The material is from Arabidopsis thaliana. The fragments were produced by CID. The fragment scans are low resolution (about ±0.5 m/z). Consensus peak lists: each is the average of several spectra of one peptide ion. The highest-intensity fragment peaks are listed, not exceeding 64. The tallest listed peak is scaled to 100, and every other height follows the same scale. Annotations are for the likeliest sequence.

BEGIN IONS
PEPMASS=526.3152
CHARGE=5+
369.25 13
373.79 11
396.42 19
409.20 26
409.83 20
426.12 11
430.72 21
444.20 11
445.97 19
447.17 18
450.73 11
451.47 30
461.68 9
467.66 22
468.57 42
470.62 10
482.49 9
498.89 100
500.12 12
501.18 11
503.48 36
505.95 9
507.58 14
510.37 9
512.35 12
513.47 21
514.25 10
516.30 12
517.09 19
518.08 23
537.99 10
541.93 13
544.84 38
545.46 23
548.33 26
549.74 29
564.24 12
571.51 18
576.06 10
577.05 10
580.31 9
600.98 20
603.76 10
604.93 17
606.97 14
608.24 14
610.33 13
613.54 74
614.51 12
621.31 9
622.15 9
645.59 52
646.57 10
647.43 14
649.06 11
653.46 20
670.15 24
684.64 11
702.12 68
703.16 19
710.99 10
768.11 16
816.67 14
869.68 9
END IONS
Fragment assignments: 451.47 y1, 548.33 y2, 503.48 y6++, 613.54 y8++, 670.15 y9++, 768.11 y11++, 816.67 y12++, 544.84 y12+++, 564.24 b2, 498.89 b3++, 645.59 b6++, 702.12 b7++, 869.68 b10++
Likeliest peptide: (itraq8)-C(cam)VK(itraq8)PPVIYGDVSRPK(itraq8)
Estimated confidence: 99%
Modifications: an iTRAQ 8-plex tag on the N-terminus, carbamidomethylation on C1, an iTRAQ 8-plex tag on K3 and an iTRAQ 8-plex tag on K15 | Molecular formula: C98[13C]21H199N30[15N]3O30S | Theoretical neutral mass: 2626.5397 Da | Explained intensity: 40% | Cleavages seen: 9 of 14 | Order not fixed by the main ion series: C1-V2, P5-V6, Y8-G9, V11-R13